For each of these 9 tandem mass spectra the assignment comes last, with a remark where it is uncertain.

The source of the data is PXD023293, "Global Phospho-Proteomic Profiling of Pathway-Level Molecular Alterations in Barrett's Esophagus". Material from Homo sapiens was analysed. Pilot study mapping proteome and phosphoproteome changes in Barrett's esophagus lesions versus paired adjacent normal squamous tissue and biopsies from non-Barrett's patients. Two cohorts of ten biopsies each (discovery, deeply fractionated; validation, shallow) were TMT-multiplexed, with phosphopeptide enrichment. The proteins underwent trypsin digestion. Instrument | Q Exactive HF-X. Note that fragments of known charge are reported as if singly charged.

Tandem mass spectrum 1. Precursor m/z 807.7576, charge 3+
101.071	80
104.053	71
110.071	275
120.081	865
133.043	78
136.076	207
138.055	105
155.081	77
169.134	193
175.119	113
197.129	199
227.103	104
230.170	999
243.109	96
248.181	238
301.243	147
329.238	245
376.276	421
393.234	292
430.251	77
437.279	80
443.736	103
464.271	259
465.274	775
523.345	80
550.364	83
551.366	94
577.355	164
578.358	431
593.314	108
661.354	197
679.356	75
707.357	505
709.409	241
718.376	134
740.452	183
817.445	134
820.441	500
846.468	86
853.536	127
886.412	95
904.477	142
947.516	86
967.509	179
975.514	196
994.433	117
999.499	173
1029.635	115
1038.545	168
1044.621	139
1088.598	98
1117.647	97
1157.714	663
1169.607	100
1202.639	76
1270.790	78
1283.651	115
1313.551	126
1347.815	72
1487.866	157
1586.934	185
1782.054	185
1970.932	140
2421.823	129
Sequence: [TMT6plex]-EAYNLFAVNGILFNHESPR at M+1
Match confidence: 99%
Labelled peaks:
immonium H: 110.071
immonium F: 120.081
immonium Y: 136.076
y1: 175.119
tag ion: 230.170
b2: 430.251
b3: 593.314
b4: 707.357
y13-H2O++: 718.376
b5: 820.441
y7: 886.412
b6: 967.509
y8: 999.499
b7: 1038.545
y10: 1169.607
y11: 1283.651

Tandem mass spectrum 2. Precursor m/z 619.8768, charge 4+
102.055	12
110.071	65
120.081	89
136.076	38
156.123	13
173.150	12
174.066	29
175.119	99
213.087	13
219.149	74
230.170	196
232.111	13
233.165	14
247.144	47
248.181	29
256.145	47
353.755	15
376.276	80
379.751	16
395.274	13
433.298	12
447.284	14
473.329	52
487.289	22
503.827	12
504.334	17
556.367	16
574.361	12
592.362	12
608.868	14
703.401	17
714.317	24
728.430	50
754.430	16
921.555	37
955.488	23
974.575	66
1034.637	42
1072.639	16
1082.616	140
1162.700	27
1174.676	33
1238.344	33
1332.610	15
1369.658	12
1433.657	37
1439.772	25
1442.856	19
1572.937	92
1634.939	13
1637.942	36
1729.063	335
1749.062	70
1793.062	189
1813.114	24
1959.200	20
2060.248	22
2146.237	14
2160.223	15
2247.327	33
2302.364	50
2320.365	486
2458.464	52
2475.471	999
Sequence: [TMT6plex]-GNK[TMT6plex]YIQQTK[TMT6plex]PLTLER
Match confidence: 90%
Labelled peaks:
immonium E: 102.055
immonium Y: 136.076
y1: 175.119
tag ion: 230.170
b3++: 379.751
y6: 728.430
b4: 921.555
b5: 1034.637
b6: 1162.700
y10: 1442.856
b9: 1749.062
b11: 1959.200
b12: 2060.248
b14: 2302.364

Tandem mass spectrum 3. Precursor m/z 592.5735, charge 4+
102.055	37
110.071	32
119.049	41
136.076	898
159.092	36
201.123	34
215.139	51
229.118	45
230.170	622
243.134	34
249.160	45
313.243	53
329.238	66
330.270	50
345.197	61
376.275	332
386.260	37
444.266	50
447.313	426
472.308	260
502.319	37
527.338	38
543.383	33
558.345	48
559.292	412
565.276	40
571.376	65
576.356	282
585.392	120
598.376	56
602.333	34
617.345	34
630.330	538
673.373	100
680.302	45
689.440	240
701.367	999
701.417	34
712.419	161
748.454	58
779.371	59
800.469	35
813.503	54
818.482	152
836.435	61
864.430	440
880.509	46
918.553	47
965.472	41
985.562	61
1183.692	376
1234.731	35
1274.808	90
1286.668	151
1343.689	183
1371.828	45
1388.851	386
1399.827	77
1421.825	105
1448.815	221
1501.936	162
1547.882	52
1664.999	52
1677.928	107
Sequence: [TMT6plex]-DIDSEK[TMT6plex]EAAMEAEIK[TMT6plex] at M+1
Match confidence: 20%
Other possibilities: [TMT6plex]-NRPTSISWDGLDSGK[TMT6plex]LY (20%)
The fragments do not clearly separate these candidates.
Labelled peaks (best match):
immonium E: 102.055
tag ion: 230.170
b1: 345.197
y1: 376.275
y4: 689.440
y5-H2O: 800.469
y5: 818.482

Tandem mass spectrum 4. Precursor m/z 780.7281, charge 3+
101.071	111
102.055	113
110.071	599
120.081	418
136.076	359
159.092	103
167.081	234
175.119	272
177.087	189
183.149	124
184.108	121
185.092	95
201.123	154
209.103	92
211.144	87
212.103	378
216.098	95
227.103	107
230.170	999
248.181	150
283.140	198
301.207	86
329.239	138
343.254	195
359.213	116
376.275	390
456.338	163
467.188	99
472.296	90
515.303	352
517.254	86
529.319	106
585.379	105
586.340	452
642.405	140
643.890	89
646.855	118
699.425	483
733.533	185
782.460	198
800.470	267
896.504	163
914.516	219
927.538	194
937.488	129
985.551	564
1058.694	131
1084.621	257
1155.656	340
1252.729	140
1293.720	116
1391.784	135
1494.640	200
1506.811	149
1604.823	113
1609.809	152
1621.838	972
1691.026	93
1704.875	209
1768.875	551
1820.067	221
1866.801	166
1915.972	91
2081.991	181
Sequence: [TMT6plex]-VADALTNAVAHVDDM[Oxidation]PNALSA
Match confidence: 85%
Other possibilities: [TMT6plex]-VADALTNAVAHVDDMP[Oxidation]NALSA (10%)
The fragments leave the site open.
Labelled peaks (best match):
immonium H: 110.071
y2: 177.087
int. PN-CO: 184.108
int. LS: 201.123
int. AH: 209.103
int. PN: 212.103
int. TN: 216.098
tag ion: 230.170
int. PNA: 283.140
b1: 329.239
int. HVDD: 467.188
b3: 515.303
b4: 586.340
b5: 699.425
b6-H2O: 782.460
b6: 800.470
b7-H2O: 896.504
b7: 914.516
b8: 985.551
b9: 1084.621
b10: 1155.656
b12: 1391.784
b13: 1506.811
b14-NH3: 1604.823
b14: 1621.838
b15-CH4SO: 1704.875
b15: 1768.875
b17-CH4SO: 1915.972

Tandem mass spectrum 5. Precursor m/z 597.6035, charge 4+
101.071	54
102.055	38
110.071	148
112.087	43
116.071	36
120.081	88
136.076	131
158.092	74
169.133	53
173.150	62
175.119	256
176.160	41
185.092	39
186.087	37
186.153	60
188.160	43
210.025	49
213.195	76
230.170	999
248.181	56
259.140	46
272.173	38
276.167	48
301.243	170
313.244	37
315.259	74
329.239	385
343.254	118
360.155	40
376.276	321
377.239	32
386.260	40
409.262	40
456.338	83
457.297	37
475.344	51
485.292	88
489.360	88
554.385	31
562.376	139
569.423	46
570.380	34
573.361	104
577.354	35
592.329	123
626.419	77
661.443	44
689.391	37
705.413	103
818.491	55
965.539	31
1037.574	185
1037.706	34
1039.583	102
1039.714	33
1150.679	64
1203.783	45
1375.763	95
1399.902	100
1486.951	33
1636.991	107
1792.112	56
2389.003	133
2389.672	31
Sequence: [TMT6plex]-VPFN[Deamidated]GQDPVK[TMT6plex]GQVSVK[TMT6plex]
Match confidence: 85%
Other possibilities: [TMT6plex]-VPFNGQ[Deamidated]DPVK[TMT6plex]GQVSVK[TMT6plex] (5%)
Labelled peaks (best match):
immonium Q: 101.071
immonium F: 120.081
tag ion: 230.170
a1: 301.243
b1: 329.239
int. PFN[Deamidated]: 360.155
y1: 376.276
y2: 475.344
int. PVK[TMT6plex]: 554.385
y3: 562.376
b3: 573.361
y4: 661.443
y7: 1203.783
y9: 1399.902

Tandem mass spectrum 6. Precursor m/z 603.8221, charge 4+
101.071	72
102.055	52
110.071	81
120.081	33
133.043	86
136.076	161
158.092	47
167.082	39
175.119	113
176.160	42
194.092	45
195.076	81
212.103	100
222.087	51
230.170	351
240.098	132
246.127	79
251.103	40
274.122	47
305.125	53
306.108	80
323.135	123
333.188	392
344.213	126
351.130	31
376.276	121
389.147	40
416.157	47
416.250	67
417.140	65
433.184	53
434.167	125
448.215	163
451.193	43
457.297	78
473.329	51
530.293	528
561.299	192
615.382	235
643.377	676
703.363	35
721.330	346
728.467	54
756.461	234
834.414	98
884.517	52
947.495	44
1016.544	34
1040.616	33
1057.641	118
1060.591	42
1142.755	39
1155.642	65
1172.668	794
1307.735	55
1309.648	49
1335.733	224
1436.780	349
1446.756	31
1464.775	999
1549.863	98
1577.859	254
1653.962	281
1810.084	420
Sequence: [TMT6plex]-NLNEK[TMT6plex]DYELLC[Carbamidomethyl]LDGTR at M+1
Match confidence: 99%
Labelled peaks:
immonium E: 102.055
immonium C(cam): 133.043
immonium Y: 136.076
y1-NH3: 158.092
y1: 175.119
tag ion: 230.170
int. LC[Carbamidomethyl]-CO: 246.127
int. LC[Carbamidomethyl]: 274.122
y3: 333.188
b1: 344.213
int. C[Carbamidomethyl]LD: 389.147
y4: 448.215
b2: 457.297
y5: 561.299
y6: 721.330
y7: 834.414
y8: 947.495
b5-NH3: 1040.616
b5: 1057.641
b6-NH3: 1155.642
b6: 1172.668
a7: 1307.735
b7: 1335.733
a8: 1436.780
b8-H2O: 1446.756
b8: 1464.775
a9: 1549.863
b9: 1577.859

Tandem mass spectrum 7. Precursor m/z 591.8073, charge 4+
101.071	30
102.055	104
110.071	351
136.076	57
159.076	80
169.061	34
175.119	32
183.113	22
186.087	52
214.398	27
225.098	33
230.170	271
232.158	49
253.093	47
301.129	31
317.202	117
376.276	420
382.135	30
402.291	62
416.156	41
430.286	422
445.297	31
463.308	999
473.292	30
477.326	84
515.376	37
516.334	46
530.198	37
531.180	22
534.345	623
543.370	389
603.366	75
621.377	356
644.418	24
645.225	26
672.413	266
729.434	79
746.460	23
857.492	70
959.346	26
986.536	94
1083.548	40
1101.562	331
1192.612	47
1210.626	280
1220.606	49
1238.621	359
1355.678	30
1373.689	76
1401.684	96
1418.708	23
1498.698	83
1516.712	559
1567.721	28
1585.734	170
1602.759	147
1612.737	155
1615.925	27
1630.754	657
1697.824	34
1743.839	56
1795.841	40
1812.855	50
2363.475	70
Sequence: [TMT6plex]-SLLEGQEDHYN[Deamidated]NLSASK[TMT6plex]
Match confidence: 80%
Other possibilities: [TMT6plex]-SLLEGQEDHYNN[Deamidated]LSASK[TMT6plex] (15%)
The fragments leave the site open.
Labelled peaks (best match):
immonium Q: 101.071
immonium E: 102.055
immonium H: 110.071
immonium Y: 136.076
int. SA: 159.076
int. GQ: 186.087
int. DH-CO: 225.098
tag ion: 230.170
y2++: 232.158
int. DH: 253.093
int. HY: 301.129
b1: 317.202
y1: 376.276
int. EDH: 382.135
a2: 402.291
int. DHY: 416.156
b2: 430.286
y2-H2O: 445.297
y2: 463.308
a3: 515.376
y3-H2O: 516.334
int. HYN[Deamidated]N: 530.198
int. DHYN[Deamidated]: 531.180
y3: 534.345
b3: 543.370
y4-H2O: 603.366
y4: 621.377
a4: 644.418
b4: 672.413
b5: 729.434
b6: 857.492
b7: 986.536
b8-H2O: 1083.548
b8: 1101.562
a9: 1210.626
b9-H2O: 1220.606
b9: 1238.621
a10: 1373.689
b10: 1401.684
b11-H2O: 1498.698
b11: 1516.712
a12: 1602.759
b12-H2O: 1612.737
b12: 1630.754
b13: 1743.839
b14-H2O: 1812.855

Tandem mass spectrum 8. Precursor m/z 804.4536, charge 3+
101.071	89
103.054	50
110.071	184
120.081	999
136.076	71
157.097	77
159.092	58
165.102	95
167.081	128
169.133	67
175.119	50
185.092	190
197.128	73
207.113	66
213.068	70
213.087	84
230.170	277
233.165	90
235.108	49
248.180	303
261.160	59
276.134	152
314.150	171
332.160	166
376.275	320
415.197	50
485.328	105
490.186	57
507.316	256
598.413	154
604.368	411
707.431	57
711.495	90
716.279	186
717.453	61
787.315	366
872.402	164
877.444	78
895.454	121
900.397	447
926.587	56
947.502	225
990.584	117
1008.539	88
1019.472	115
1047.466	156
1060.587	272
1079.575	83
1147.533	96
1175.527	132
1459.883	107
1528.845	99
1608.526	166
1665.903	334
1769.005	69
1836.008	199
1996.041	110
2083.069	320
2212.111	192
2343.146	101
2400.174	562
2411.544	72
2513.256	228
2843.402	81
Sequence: [TMT6plex]-SQYPEIIFLGTGSAIPMK[TMT6plex] at M+1
Match confidence: 65%
Other possibilities: [TMT6plex]-YAIC[Carbamidomethyl]SALAASALPALVM[Oxidation]SK[TMT6plex] (25%)
The fragments do not clearly separate these candidates.
Labelled peaks (best match):
immonium Q: 101.071
immonium F: 120.081
immonium Y: 136.076
tag ion: 230.170
y1: 376.275
y2: 507.316
y3: 604.368
y4: 717.453
b6: 947.502
b7: 1060.587

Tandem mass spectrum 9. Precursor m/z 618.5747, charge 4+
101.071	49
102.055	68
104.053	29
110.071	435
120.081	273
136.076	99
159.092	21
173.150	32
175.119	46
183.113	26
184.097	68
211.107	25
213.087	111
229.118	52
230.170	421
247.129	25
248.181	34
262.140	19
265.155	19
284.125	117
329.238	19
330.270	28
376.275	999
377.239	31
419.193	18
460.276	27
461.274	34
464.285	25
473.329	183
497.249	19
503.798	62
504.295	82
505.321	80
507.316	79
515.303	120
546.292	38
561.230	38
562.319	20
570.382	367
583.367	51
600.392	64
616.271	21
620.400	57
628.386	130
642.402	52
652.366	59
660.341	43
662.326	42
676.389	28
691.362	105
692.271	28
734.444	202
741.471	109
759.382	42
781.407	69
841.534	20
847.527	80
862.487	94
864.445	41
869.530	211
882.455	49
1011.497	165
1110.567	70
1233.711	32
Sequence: [TMT6plex]-FQFETEVPDAYNMVPPK[TMT6plex] at M+1
Match confidence: 99%
Labelled peaks:
immonium Q: 101.071
immonium E: 102.055
immonium M: 104.053
immonium F: 120.081
immonium Y: 136.076
tag ion: 230.170
int. PDA: 284.125
y1: 376.275
b1: 377.239
y2: 473.329
int. PDAYN: 561.230
y3: 570.382
b3: 652.366
int. PDAYNM: 692.271
b4: 781.407
b5-H2O: 864.445
b5: 882.455
b6: 1011.497
b7: 1110.567